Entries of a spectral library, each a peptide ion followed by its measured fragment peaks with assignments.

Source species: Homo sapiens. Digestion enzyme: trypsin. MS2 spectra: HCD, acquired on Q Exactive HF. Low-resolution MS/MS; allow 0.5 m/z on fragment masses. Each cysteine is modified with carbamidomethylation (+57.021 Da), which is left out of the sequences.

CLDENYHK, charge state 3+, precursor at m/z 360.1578
mz=129.17 int=444 label=y1-H2O
mz=130.16 int=360
mz=133.10 int=478 label=a1
mz=136.12 int=598 label=imm(Y)
mz=147.16 int=373 label=y1
mz=155.08 int=171
mz=156.06 int=326
mz=157.10 int=159
mz=161.02 int=195
mz=175.11 int=229
mz=181.17 int=264
mz=183.11 int=164
mz=185.10 int=124
mz=199.17 int=139
mz=201.14 int=285
mz=217.14 int=344
mz=228.12 int=182
mz=229.10 int=908
mz=230.11 int=134
mz=245.10 int=218
mz=246.14 int=999 label=a2
mz=247.20 int=139
mz=257.10 int=124
mz=266.18 int=371 label=y2-H2O
mz=273.12 int=209
mz=274.10 int=196
mz=284.21 int=755 label=y2
mz=285.23 int=135
mz=301.10 int=506
mz=319.19 int=115
mz=326.10 int=127
mz=336.57 int=193
mz=337.25 int=131
mz=342.07 int=245
mz=371.17 int=144 label=b3-H2O
mz=389.18 int=264 label=b3
mz=447.21 int=257 label=y3
mz=544.28 int=188 label=y4-NH3
mz=561.28 int=178 label=y4
mz=805.30 int=111 label=y6
Probability correct: 99%